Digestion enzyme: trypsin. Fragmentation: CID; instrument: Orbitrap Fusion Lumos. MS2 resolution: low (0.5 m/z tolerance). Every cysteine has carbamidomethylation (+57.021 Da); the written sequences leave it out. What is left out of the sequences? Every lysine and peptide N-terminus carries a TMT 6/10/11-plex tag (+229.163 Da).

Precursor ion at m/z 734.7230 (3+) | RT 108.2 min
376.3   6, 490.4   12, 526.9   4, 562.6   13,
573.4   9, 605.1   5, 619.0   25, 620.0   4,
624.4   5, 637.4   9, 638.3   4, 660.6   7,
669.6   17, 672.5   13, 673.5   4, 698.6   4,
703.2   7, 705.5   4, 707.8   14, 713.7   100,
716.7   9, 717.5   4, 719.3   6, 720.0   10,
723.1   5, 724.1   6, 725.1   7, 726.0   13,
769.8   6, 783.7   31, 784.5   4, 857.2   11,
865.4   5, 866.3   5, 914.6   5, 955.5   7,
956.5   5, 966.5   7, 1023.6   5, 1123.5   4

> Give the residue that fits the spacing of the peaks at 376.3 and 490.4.
The gap amounts to 114.1; the matching residue is asparagine (N) at residue mass 114.0.

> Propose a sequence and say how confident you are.
RYEGGYPALTEVM[Oxidation]NK, probability 0.99

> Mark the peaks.
ion	m/z
y1	376.3
y2	490.4
b7 2+	526.9
b8 2+	562.6
b9 2+	619.0
y9 2+	624.4
y3	637.4
y3 13C	638.3
b10 2+	669.6
b12 2+	783.7
b13 2+	857.2
y5	865.4
b6	955.5
b6 13C	956.5
y6	966.5
b8	1123.5

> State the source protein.
Protein NipSnap homolog 2 (Nipsnap2, O55126), residues 124 to 138.

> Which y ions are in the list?
y1, y2, y3, y5, y6 and y9.

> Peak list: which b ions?
b6, b7, b8, b9, b10, b12 and b13.